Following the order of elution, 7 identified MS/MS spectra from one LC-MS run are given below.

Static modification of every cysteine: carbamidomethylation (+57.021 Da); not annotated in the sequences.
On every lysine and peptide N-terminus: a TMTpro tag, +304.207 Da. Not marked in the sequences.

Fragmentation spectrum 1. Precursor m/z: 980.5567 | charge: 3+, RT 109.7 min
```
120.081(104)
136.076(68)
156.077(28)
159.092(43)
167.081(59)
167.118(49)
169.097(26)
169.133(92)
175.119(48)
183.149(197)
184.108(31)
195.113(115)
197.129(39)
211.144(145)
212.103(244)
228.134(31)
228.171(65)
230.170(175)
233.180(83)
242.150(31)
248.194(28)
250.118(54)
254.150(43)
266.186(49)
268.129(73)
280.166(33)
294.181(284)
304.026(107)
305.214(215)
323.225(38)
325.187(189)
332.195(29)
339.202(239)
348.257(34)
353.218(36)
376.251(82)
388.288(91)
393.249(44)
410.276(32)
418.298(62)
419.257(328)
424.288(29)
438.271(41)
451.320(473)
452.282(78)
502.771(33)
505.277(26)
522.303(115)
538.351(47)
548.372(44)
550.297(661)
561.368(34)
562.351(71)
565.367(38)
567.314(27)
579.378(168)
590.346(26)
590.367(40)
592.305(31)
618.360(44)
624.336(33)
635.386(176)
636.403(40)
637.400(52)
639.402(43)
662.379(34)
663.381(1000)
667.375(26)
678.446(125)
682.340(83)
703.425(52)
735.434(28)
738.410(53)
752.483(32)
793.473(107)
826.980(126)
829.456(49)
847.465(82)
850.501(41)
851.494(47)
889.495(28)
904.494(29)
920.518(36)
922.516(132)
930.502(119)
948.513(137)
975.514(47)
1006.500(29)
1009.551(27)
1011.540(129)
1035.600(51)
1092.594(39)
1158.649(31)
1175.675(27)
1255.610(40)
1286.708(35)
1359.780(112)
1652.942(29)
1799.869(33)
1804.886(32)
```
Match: NMLPSTPLQPPVPNLLEDVQK via the M+1 peak, high, 99%
Peaks accounted for: 451.320 (y1), 579.378 (y2), 678.446 (y3), 793.473 (y4), 922.516 (y5), 1035.600 (y6), 1359.780 (y9), 1652.942 (y12), 826.980 (y12(2+)), 419.257 (b1), 550.297 (b2), 663.381 (b3), 847.465 (b5), 948.513 (b6), 1158.649 (b8), 1286.708 (b9), 561.368 (y2-18), 562.351 (y2-17), 829.456 (b5-18), 930.502 (b6-18), 522.303 (a2), 635.386 (a3), 920.518 (a6), 167.118 (int PP-28), 169.133 (int PV-28), 183.149 (int LP-28), 184.108 (int PN-28), 195.113 (int PP), 197.129 (int PV), 211.144 (int LP), 212.103 (int PN), 228.134 (int NL), 242.150 (int LQ), 294.181 (int PPV), 325.187 (int PNL), 339.202 (int PLQ), 438.271 (int PNLL), 505.277 (int PPVPN), 567.314 (int PNLLE), 618.360 (int PPVPNL), 624.336 (int PSTPLQ), 682.340 (int PNLLED), 305.214 (cleaved tag)

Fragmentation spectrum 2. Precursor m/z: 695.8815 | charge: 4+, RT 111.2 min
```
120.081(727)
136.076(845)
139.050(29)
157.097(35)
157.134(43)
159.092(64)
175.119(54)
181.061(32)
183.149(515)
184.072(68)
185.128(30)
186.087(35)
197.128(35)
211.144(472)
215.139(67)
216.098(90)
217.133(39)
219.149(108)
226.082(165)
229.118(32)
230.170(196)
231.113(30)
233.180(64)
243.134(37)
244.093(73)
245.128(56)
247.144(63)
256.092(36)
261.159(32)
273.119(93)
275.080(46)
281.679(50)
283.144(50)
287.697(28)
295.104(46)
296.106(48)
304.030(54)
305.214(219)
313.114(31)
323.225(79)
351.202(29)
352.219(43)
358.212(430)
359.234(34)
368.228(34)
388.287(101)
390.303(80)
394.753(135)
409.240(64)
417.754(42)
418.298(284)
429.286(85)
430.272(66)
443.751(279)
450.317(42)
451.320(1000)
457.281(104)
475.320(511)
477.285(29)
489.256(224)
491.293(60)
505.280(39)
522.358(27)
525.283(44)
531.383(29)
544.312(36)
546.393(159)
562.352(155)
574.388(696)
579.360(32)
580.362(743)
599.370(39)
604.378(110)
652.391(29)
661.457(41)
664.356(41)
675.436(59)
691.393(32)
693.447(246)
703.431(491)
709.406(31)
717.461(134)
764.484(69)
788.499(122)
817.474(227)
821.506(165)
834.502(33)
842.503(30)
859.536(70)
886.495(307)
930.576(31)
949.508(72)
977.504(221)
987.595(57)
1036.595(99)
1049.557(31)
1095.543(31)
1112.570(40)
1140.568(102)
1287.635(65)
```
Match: LGVENCYFPIFVSQGALEK via the M+1 peak, high, 99%
Peaks accounted for: 451.320 (y1), 580.362 (y2), 693.447 (y3), 764.484 (y4), 821.506 (y5), 1036.595 (y7), 418.298 (b1), 475.320 (b2), 574.388 (b3), 703.431 (b4), 817.474 (b5), 977.504 (b6), 1140.568 (b7), 1287.635 (b8), 562.352 (y2-18), 281.679 (y2-18(2+)), 675.436 (y3-18), 390.303 (a1), 546.393 (a3), 949.508 (a6), 1112.570 (a7), 157.097 (int GV), 157.134 (int AL-28), 183.149 (int PI-28), 185.128 (int AL), 186.087 (int QG), 211.144 (int PI), 215.139 (int LE-28), 216.098 (int SQ), 217.133 (int FP-28), 219.149 (int FV-28), 226.082 (int EN-18), 229.118 (int VE), 243.134 (int LE), 244.093 (int EN), 245.128 (int FP), 247.144 (int FV), 261.159 (int IF), 273.119 (int SQG), 275.080 (int NC), 358.212 (int FPI), 457.281 (int PIFV), 505.280 (int FPIF), 544.312 (int PIFVS), 120.081 (imm(F)), 136.076 (imm(Y)), 305.214 (cleaved tag)

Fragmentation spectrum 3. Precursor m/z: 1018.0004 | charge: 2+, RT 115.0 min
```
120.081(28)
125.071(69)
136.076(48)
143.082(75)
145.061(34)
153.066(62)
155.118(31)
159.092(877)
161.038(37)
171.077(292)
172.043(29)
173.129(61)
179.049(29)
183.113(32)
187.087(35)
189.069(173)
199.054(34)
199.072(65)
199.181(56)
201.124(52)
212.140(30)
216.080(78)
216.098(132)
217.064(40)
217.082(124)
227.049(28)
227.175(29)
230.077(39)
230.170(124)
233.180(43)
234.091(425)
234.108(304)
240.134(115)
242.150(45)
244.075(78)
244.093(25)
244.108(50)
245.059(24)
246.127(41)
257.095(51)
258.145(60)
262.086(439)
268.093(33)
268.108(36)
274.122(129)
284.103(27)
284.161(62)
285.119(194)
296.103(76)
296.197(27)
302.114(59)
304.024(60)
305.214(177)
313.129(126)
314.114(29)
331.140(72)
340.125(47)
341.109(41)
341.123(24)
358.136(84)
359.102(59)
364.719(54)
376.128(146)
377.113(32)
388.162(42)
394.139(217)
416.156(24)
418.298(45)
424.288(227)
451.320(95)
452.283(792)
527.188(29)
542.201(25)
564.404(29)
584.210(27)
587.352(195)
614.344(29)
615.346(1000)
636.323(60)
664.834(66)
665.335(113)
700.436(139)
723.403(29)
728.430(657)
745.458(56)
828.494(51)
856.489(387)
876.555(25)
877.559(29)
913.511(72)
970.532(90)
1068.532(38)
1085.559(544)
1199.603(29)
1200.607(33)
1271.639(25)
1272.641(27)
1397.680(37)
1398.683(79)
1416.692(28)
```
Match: FYIQGGDWGSLICTN, high, 99%
Peaks accounted for: 234.108 (y2), 394.139 (y3), 452.283 (b1), 615.346 (b2), 728.430 (b3), 856.489 (b4), 913.511 (b5), 970.532 (b6), 1085.559 (b7), 1271.639 (b8), 216.098 (y2-18), 217.082 (y2-17), 376.128 (y3-18), 377.113 (y3-17), 1068.532 (b7-17), 1397.680 (b10-18), 424.288 (a1), 587.352 (a2), 700.436 (a3), 828.494 (a4), 145.061 (int GS), 173.129 (int SL-28), 183.113 (int SL-18), 199.181 (int LI-28), 201.124 (int SL), 227.175 (int LI), 230.077 (int GGD), 234.091 (int CT-28), 240.134 (int GSL-18), 242.150 (int IQ), 244.075 (int CT-18), 244.108 (int WG), 246.127 (int IC-28), 258.145 (int GSL), 262.086 (int CT), 274.122 (int IC), 302.114 (int DW), 313.129 (int WGS-18), 331.140 (int WGS), 358.136 (int QGGD), 416.156 (int GGDW), 120.081 (imm(F)), 136.076 (imm(Y)), 159.092 (imm(W)), 305.214 (cleaved tag), 1272.641 (b8 isotope)

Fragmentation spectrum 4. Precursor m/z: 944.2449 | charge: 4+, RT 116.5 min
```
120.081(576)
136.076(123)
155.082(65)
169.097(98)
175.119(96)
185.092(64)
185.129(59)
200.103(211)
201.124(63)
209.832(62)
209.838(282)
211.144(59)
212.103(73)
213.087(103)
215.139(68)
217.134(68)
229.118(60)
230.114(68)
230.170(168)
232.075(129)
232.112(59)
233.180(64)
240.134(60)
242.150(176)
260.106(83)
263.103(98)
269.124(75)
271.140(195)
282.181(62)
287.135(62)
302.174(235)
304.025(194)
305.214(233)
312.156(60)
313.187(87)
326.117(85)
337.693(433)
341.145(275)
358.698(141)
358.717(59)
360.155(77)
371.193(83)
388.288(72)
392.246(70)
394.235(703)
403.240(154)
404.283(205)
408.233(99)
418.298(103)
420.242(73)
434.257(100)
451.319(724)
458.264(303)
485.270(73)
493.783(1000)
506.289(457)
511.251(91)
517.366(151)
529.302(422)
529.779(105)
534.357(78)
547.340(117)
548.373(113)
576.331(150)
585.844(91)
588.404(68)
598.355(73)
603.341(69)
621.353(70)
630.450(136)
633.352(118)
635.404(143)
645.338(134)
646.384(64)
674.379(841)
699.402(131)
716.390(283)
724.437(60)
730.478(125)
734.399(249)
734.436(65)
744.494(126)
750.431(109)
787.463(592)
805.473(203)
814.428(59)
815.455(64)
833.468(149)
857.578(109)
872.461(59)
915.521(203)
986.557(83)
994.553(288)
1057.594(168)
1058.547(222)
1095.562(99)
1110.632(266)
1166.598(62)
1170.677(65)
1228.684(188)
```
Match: SNPAIQAAIDLTAGAAGGTACVLTGQPFDTM(ox)K via the M+2 peak, fairly high, 90%
Peaks accounted for: 451.319 (y1), 598.355 (y2), 699.402 (y3), 814.428 (y4), 1058.547 (y6), 529.779 (y6(2+)), 392.246 (b1), 506.289 (b2), 603.341 (b3), 674.379 (b4), 787.463 (b5), 915.521 (b6), 986.557 (b7), 1057.594 (b8), 1170.677 (b9), 534.357 (y2-64), 635.404 (y3-64), 750.431 (y4-64), 994.553 (y6-64), 646.384 (a4), 200.103 (int AGA), 212.103 (int TAG-18), 230.114 (int TAG), 269.124 (int TGQ-18), 271.140 (int QAA), 282.181 (int PAI), 287.135 (int TGQ), 313.187 (int AIQ), 360.155 (int PFD), 371.193 (int AAID), 120.081 (imm(F)), 305.214 (cleaved tag)

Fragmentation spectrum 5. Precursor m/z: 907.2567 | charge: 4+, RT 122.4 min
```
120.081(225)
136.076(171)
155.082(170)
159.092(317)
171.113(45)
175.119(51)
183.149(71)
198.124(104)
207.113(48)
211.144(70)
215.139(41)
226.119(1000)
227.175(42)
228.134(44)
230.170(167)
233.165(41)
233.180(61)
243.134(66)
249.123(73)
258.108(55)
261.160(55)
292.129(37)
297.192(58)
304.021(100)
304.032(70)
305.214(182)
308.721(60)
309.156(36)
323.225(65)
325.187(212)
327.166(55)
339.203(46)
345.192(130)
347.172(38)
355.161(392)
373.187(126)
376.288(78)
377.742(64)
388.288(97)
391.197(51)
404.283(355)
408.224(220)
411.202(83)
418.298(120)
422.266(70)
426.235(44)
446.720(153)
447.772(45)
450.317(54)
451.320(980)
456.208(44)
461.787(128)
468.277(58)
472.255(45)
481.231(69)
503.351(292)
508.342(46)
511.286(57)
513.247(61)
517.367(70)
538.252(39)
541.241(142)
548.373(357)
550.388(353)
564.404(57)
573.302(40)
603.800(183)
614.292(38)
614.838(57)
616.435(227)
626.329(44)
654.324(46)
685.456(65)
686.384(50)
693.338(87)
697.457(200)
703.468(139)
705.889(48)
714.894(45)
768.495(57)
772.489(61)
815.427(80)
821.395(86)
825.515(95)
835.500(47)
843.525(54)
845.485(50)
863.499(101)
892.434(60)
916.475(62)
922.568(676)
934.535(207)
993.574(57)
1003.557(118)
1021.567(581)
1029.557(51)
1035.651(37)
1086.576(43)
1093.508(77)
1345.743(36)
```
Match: VVLSCASPQVTFLELTPQEWLPGAFVK via the M+1 peak, high, 99%
Peaks accounted for: 451.320 (y1), 550.388 (y2), 697.457 (y3), 768.495 (y4), 825.515 (y5), 922.568 (y6), 461.787 (y6(2+)), 1035.651 (y7), 404.283 (b1), 503.351 (b2), 616.435 (b3), 703.468 (b4), 863.499 (b5), 934.535 (b6), 1021.567 (b7), 1345.743 (b10), 685.456 (b4-18), 845.485 (b5-18), 1003.557 (b7-18), 376.288 (a1), 835.500 (a5), 993.574 (a7), 155.082 (int PG), 183.149 (int LP-28), 198.124 (int PQ-28), 211.144 (int LP), 215.139 (int LT), 226.119 (int PQ), 228.134 (int QV), 233.165 (int FL-28), 243.134 (int LE), 249.123 (int TF), 258.108 (int QE), 261.160 (int FL), 309.156 (int TPQ-18), 325.187 (int PQV), 327.166 (int TPQ), 339.203 (int LPGA), 355.161 (int PQE), 373.187 (int PGAF), 426.235 (int PQVT), 456.208 (int TPQE), 472.255 (int PGAFV), 541.241 (int PQEW), 573.302 (int PQVTF), 654.324 (int PQEWL), 686.384 (int PQVTFL), 120.081 (imm(F)), 159.092 (imm(W)), 305.214 (cleaved tag)

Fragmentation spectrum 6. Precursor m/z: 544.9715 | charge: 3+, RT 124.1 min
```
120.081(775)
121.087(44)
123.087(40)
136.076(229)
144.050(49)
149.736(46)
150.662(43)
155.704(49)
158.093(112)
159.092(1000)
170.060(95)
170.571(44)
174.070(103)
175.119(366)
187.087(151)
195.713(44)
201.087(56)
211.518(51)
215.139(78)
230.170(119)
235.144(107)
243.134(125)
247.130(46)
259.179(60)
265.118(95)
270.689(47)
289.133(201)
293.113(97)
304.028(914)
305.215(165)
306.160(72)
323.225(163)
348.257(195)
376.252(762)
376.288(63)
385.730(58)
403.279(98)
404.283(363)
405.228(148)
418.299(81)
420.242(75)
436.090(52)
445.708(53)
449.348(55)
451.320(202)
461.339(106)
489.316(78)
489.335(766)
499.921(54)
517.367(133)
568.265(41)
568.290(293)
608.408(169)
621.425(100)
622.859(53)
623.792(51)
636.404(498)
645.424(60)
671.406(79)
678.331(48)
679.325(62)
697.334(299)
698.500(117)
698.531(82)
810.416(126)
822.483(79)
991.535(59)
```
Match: AIFWIEYVMR via the M+1 peak, high, 99%
Peaks accounted for: 175.119 (y1), 306.160 (y2), 405.228 (y3), 568.290 (y4), 697.334 (y5), 810.416 (y6), 376.252 (b1), 489.335 (b2), 636.404 (b3), 822.483 (b4), 158.093 (y1-17), 289.133 (y2-17), 679.325 (y5-18), 348.257 (a1), 461.339 (a2), 608.408 (a3), 215.139 (int IE-28), 243.134 (int IE), 265.118 (int EY-28), 293.113 (int EY), 120.081 (imm(F)), 136.076 (imm(Y)), 159.092 (imm(W)), 305.215 (cleaved tag)

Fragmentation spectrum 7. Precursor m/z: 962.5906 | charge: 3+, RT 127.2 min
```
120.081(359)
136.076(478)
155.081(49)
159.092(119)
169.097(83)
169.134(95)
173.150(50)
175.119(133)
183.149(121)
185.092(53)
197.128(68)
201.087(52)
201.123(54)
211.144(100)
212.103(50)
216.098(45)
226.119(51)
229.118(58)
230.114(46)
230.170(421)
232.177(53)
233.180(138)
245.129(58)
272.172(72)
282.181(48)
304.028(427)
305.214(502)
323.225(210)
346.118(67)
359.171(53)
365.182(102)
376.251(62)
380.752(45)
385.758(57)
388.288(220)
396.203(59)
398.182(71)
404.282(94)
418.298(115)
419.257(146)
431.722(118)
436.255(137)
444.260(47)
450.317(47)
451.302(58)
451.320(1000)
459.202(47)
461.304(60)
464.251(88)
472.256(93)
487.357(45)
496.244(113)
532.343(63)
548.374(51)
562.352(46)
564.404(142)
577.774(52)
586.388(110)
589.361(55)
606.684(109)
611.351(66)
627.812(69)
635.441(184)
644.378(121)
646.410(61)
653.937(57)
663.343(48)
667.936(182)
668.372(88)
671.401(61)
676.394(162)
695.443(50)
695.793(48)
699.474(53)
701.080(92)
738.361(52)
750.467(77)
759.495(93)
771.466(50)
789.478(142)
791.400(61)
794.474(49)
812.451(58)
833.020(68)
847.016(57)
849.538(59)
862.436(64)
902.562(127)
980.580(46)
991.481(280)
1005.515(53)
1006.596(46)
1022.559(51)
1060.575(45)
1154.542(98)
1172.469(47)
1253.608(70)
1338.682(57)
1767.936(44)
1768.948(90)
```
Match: NLGSLLKPGGFLVMVDALK via the M+1 peak, high, 99%
Peaks accounted for: 451.320 (y1), 564.404 (y2), 635.441 (y3), 750.467 (y4), 849.538 (y5), 980.580 (y6), 419.257 (b1), 532.343 (b2), 589.361 (b3), 676.394 (b4), 789.478 (b5), 902.562 (b6), 667.936 (b7(2+)), 847.016 (b11(2+)), 771.466 (b5-18), 212.103 (int PGG), 359.171 (int PGGF), 472.256 (int PGGFL), 120.081 (imm(F)), 305.214 (cleaved tag)

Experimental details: Origin (species): Rattus norvegicus. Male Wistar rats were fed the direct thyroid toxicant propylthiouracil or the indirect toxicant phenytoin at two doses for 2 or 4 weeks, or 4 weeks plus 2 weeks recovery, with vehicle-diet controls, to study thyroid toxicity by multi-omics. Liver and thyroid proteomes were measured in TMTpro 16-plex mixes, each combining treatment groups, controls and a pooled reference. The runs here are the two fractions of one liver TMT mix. Recorded for this sample: strain: Wistar (RjHan:WI), male; material: liver; fraction: 1. The proteins were cleaved with trypsin. Fragment spectra were generated by HCD and measured on Q Exactive HF.